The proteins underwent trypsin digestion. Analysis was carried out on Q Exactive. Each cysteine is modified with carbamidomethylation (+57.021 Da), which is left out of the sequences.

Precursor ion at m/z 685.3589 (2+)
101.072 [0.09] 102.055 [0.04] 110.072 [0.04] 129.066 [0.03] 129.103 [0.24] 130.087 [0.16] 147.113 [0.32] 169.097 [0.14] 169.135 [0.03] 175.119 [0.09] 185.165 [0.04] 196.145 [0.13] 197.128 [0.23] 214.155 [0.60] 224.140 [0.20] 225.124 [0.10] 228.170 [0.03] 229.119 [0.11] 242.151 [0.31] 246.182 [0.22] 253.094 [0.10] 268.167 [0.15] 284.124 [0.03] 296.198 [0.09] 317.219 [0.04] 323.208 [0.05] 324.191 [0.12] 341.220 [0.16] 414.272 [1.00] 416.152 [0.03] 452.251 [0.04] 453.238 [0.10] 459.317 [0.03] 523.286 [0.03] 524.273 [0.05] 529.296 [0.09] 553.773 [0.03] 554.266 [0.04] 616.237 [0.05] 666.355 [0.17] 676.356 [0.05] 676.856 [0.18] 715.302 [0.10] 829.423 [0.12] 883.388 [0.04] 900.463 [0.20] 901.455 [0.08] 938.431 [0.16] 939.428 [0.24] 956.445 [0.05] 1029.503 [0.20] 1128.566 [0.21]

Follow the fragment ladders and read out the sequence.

The neutral mass calculated from the precursor m/z 685.3589 and charge 2+ is 1368.703 Da.

y ions, from the C-terminus, starting at water plus a proton (19.018):
y1 147.113: +128.095 = K
y2 246.182: +99.069 = V
y3 317.219: +71.037 = A
y4 414.272: +97.053 = P
y5 529.296: +115.024 = D
y6 666.355: +137.059 = H
y7 829.423: +163.068 = Y
y8 900.463: +71.040 = A
y9 1029.503: +129.040 = E
y10 1128.566: +99.063 = V
Spacing between the final y ion and MH+: 241.14 = a gap that could be L/I + Q

In the b series, reading runs from the N-terminus and begins at a proton (1.007):
b2 242.151: +241.144 = a gap that could be L/I + Q
b3 341.220: +99.069 = V
b ion 956.445: +615.225 = a gap (residues unknown)

Partial sequence: (241.144 Da)VEAYHDPAVK.

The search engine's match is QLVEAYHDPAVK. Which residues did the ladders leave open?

QL weighs 241.143, for the gap of 241.144.
The whole peptide comes to 1368.704 Da, against 1368.703 measured.

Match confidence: high
Fragment ions: 101.07 -> a1, 102.06 -> immonium E, 110.07 -> immonium H, 129.10 -> y1-H2O, 130.09 -> y1-NH3, 147.11 -> y1, 169.10 -> PA internal, 214.16 -> a2, 224.14 -> b2-H2O, 225.12 -> b2-NH3, 228.17 -> y2-H2O, 229.12 -> VE internal, 242.15 -> b2, 246.18 -> y2, 253.09 -> HD internal, 268.17 -> PAV internal, 284.12 -> DPA internal, 317.22 -> y3, 323.21 -> b3-H2O, 324.19 -> b3-NH3, 341.22 -> b3, 414.27 -> y4, 452.25 -> b4-H2O, 453.24 -> b4-NH3, 523.29 -> b5-H2O, 524.27 -> b5-NH3, 529.30 -> y5, 553.77 -> b10-H2O++, 554.27 -> b10-NH3++, 666.36 -> y6, 676.36 -> precursor-H2O++, 829.42 -> y7, 900.46 -> y8, 938.43 -> b8-H2O, 939.43 -> b8-NH3, 956.45 -> b8, 1029.50 -> y9, 1128.57 -> y10